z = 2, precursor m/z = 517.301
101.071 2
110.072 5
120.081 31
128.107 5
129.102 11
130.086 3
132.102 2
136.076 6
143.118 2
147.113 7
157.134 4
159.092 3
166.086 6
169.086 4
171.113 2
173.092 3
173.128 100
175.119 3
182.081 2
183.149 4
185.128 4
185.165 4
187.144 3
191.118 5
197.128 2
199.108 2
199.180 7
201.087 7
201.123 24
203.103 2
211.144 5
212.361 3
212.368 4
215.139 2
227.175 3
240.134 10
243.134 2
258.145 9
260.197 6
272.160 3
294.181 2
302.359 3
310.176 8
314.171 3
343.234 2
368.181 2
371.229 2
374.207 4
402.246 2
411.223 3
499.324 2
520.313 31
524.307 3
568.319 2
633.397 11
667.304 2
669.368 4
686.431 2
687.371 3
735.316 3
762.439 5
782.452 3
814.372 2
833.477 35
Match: SIAELPLYK
Certainty: 50%
Other candidates: SIAEIPLYK (50%)
These differ only by I and L, which have the same mass.
Measured neutral mass: 1032.587 Da
Ions assigned, assuming the first: a2 at 173.128, y7 at 833.477, y4 at 520.313, b2 at 201.123, y1-H2O at 129.102, y5 at 633.397, y2 at 310.176, y1 at 147.113, internal AE at 201.087, Y immonium at 136.076, y6 at 762.439, internal LP at 211.144, internal IA-CO at 157.134, internal LP-CO at 183.149, internal PLY at 374.207, internal IA at 185.128, internal IAE at 314.171, internal AELP at 411.223, b3 at 272.160, internal AE-CO at 173.092, y1-NH3 at 130.086, internal EL-CO at 215.139, internal EL at 243.134

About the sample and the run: Sample organism: Legionella pneumophila. Proteins were subjected to digestion with trypsin. Peptides were fragmented with HCD and the spectra were recorded on Q Exactive.